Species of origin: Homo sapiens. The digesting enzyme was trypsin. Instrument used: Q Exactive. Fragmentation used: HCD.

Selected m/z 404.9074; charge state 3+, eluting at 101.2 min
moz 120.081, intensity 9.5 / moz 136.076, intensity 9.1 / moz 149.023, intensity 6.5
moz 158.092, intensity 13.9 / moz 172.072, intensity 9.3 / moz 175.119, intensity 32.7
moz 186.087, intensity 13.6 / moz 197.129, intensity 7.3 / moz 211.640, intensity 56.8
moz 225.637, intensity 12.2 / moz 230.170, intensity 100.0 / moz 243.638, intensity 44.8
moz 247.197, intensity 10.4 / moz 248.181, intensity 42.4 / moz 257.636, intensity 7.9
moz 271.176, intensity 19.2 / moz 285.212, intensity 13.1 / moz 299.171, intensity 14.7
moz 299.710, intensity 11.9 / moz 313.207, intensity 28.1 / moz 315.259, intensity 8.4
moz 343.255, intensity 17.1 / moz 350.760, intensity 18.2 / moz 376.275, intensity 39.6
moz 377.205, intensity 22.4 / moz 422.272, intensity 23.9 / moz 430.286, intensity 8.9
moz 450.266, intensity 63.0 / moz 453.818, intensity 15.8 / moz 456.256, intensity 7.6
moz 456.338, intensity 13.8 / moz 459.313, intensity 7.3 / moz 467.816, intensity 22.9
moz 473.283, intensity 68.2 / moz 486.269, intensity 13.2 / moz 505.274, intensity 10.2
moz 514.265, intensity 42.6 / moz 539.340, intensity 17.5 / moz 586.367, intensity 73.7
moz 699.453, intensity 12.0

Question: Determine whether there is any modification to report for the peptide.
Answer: Yes, as follows: a TMT 6/10/11-plex tag on the N-terminus and oxidation on M1.

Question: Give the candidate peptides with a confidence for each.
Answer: [TMT6plex]-M[Oxidation]HLLGQLR
Confidence: 99%
Alternative assignments: -

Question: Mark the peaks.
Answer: 158.092 -> y1-17; 175.119 -> y1; 230.170 -> tag ion; 257.636 -> b2(2+); 271.176 -> y2-17; 299.171 -> int. LGQ; 377.205 -> b1; 450.266 -> b2-64; 456.256 -> y4-17; 473.283 -> y4; 486.269 -> a2; 514.265 -> b2; 586.367 -> y5; 699.453 -> y6